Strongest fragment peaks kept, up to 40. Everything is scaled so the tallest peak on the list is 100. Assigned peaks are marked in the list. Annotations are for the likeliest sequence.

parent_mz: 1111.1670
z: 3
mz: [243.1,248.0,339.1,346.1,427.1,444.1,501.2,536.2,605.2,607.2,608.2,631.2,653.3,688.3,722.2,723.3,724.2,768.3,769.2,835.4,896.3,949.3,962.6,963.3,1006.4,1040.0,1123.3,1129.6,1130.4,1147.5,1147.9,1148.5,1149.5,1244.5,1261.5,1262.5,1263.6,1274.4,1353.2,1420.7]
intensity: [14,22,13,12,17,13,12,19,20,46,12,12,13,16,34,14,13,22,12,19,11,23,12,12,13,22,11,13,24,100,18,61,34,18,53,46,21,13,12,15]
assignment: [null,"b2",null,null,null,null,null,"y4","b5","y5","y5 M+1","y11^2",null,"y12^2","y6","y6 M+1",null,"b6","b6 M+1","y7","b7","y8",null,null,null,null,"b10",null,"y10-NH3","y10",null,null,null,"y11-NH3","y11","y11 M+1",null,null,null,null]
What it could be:
  SC(cam)LEDYQGGLDDFTAAITINPTNLDAC(cam)SNR [90%]
Calculated monoisotopic mass: 3330.4769 Da
Mass error: +0.7 ppm
Intensity explained: 60%
Cleavages seen: 13 of 29
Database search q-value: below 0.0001
Protein: Tetratricopeptide TPR_2 (Tery_3314, Q10ZA6)
Residues: 1063-1092
Measured neutral mass: 3330.479 Da
Stretches of unproven order: S1-C2, L3-D5, G8-L10, D11-T18, P21-T22, C27-R30

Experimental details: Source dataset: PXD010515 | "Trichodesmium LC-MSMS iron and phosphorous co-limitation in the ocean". Taxon: Trichodesmium erythraeum IMS101. The sample was digested using trypsin. Note that the instrument was Orbitrap Fusion. Expect fragment mass errors of up to 0.5 m/z.